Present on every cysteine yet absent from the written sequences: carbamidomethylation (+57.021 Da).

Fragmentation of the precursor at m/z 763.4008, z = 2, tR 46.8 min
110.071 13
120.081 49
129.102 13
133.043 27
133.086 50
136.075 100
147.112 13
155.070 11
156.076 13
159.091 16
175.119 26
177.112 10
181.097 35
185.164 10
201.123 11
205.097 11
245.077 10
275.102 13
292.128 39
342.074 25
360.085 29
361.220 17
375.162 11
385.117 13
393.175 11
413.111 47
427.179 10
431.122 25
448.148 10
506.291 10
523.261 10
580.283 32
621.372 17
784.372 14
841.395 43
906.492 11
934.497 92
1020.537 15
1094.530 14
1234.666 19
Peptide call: YQTLNGAEFLLEK (90%)
Share of listed intensity explained: 31% | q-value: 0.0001 | Protein match: Protein RETICULATA-RELATED 2, chloroplastic (RER2, Q9C9Z3) | Organism: Arabidopsis thaliana | Order taken from the database: Y1-Q2, G6-E12
Annotated peaks: y1 147.112 | y8 906.492 | y9 1020.537 | y11 1234.666 | b2 292.128 | b3 393.175 | y1-H2O 129.102 | b2-NH3 275.102 | b3-H2O 375.162 | imm F 120.081 | imm Y 136.075

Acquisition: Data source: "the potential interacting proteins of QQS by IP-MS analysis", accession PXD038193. organism=Arabidopsis thaliana. Recorded for this sample: material: anthers; time: flower stage 12-15; genotype: wild type; extract: anti-FLAG immunoprecipitation. Digestion was done with trypsin. The spectra come from LTQ, and fragmentation was by HCD.